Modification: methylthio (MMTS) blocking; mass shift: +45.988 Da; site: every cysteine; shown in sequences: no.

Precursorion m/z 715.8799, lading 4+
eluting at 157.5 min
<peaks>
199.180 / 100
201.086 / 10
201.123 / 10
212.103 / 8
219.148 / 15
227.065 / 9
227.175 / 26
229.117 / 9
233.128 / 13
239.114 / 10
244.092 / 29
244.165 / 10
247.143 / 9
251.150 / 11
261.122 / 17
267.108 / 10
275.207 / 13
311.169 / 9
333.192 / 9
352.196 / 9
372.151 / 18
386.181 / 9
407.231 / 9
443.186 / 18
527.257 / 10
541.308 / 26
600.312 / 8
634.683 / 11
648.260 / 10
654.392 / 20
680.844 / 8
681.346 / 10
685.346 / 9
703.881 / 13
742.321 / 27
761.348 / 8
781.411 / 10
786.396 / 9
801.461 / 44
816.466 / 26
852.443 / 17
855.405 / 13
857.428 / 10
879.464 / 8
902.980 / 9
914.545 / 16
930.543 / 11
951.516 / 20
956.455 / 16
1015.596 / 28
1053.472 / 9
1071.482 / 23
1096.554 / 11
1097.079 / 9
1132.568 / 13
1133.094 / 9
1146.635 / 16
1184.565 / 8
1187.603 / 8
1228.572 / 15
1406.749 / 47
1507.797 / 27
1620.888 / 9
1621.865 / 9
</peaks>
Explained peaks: 275.21 [y2]; 541.31 [y4]; 654.39 [y5]; 801.46 [y6]; 914.55 [y7]; 1015.60 [y8]; 1146.64 [y9]; 1406.75 [y11]; 703.88 [y11++]; 1507.80 [y12]; 1620.89 [y13]; 879.46 [y14++]; 227.18 [b2]; 1187.60 [y19-NH3++]; 199.18 [a2]; 201.12 [ID-CO internal]; 229.12 [ID internal]; 233.13 [PY-CO internal]; 239.11 [TH internal]; 244.09 [DQ internal]; 251.15 [HI internal]; 261.12 [PY internal]; 267.11 [HE internal]; 352.20 [THI internal]; 372.15 [DQQ internal]; 386.18 [QAW internal]; 443.19 [DQQA internal]; 527.26 [FLHE internal]
Rank 1: IIDQQAWFTHITPYMTIFLHEKK
Conf.: almost certain, 99%
Modifications: none
Elemental formula: C136H202N32O34S
Monoisotopic mass: 2859.4782 Da
Bond coverage: 12 of 22
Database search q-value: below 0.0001
Protein match: Elongation factor 3A (YEF3, P16521)
Observed mass: 2859.490 Da
Order not fixed by the main ion series: D3-T9, P13-Y14, H20-E21

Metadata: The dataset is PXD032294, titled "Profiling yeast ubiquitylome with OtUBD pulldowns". The origin of the sample is Saccharomyces cerevisiae. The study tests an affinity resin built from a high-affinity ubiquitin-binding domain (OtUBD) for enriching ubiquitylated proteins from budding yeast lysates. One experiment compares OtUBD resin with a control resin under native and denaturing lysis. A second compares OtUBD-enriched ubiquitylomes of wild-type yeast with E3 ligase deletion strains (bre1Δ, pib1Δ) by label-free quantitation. Sample conditions: material: whole cell lysate, affinity pulldown eluate; medium: YPD; time: mid-exponential phase. Digested with trypsin. Note that the instrument was Q Exactive.